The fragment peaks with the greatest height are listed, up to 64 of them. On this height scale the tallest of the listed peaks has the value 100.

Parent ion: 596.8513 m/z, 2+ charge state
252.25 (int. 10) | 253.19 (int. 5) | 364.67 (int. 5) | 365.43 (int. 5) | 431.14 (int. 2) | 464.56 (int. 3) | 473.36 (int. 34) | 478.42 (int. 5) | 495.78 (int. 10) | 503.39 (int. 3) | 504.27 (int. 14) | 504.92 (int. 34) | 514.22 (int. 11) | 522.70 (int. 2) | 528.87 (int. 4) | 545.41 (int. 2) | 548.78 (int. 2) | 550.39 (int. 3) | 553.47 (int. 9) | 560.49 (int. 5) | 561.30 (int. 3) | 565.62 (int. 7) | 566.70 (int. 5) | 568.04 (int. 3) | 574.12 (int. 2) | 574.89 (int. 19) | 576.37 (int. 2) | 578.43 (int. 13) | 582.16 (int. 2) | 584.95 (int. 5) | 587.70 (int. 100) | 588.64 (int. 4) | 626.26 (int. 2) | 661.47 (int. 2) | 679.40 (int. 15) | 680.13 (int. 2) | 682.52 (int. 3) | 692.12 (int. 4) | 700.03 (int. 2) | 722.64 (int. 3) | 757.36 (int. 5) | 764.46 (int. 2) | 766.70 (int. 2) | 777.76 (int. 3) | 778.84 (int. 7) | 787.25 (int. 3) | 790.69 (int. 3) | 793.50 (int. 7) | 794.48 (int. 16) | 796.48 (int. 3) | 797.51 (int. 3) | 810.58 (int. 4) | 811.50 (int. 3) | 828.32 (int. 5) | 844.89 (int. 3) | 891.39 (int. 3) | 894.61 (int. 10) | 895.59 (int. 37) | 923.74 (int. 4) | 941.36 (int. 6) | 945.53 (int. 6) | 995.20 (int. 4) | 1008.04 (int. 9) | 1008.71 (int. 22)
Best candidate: IALTDNSLIAR[Label:13C(6)], very strong
PTMs: a heavy SILAC label on R11
Theoretical neutral mass: 1191.6919 Da
Precursor mass error: -3.2 ppm
Matched intensity: 50%
Backbone bonds with an ion: 7 of 10
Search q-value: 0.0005
Protein's organism: Mus musculus
Residues the ladder does not order: I1-A2, N6-S7, A10-R11
Labelled peaks:
y2+: 252.25
y3+: 365.43
y4+: 478.42
y9-H2O++: 495.78
y9++: 504.92
b5+: 514.22
p-H2O++: 587.70
y6-H2O+: 661.47
y6+: 679.40
y7+: 794.48
b8-H2O+: 810.58
y8+: 895.59
y9+: 1008.71

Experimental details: This sample is of Mus musculus origin. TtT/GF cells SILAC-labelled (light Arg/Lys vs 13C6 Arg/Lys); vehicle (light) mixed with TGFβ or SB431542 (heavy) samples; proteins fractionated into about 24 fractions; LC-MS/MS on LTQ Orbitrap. The sample: strain: TtT/GF; material: cultured cells; silac mix: vehicle (light) and TGFβ (heavy); fraction: fraction 14. Proteolysis: trypsin. Source instrument: LTQ Orbitrap. Fragment m/z values are accurate only to about 0.5.